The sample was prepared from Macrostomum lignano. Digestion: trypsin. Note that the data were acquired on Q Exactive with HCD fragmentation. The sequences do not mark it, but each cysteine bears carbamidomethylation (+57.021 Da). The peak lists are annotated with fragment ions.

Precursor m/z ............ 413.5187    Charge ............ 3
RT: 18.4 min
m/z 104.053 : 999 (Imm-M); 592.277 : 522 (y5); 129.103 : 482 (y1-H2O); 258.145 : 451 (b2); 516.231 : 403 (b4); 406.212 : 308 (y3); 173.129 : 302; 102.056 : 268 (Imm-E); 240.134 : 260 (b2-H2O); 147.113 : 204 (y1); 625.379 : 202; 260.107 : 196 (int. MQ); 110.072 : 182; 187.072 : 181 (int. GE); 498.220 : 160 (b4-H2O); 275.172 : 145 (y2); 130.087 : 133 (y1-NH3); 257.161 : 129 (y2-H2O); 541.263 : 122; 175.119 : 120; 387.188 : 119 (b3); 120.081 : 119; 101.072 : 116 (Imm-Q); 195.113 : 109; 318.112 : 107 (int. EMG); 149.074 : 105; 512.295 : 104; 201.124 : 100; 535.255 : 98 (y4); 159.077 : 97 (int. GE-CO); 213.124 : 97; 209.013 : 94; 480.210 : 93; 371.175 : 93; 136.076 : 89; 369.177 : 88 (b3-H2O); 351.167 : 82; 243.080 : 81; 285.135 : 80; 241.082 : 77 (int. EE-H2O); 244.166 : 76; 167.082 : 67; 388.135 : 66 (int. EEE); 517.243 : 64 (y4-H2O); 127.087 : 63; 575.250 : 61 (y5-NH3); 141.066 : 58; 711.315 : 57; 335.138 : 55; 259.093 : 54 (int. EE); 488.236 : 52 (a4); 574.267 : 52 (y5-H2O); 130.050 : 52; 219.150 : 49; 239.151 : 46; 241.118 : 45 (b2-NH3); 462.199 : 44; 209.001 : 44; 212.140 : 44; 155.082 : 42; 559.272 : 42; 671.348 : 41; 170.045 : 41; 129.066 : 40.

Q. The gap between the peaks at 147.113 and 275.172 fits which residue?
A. Between the peaks lies a gap of 128.059, matching glutamine (Q), for which the residue mass is 128.059.

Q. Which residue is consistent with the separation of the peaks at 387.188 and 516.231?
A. Between the peaks lies a gap of 129.043, matching glutamate (E), for which the residue mass is 129.043.

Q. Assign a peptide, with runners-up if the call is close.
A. KEEEMGEMQK - confident, 99%

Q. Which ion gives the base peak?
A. The ion observed at m/z 104.053 is Imm-M. It represents the immonium ion of methionine.

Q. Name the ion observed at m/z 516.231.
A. Ion: b4. m/z: 516.231. Corresponds to the first 4 residues (KEEE), charge 1+.

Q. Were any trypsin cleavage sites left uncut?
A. 1: after K1.

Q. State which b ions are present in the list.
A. b2, b3 and b4.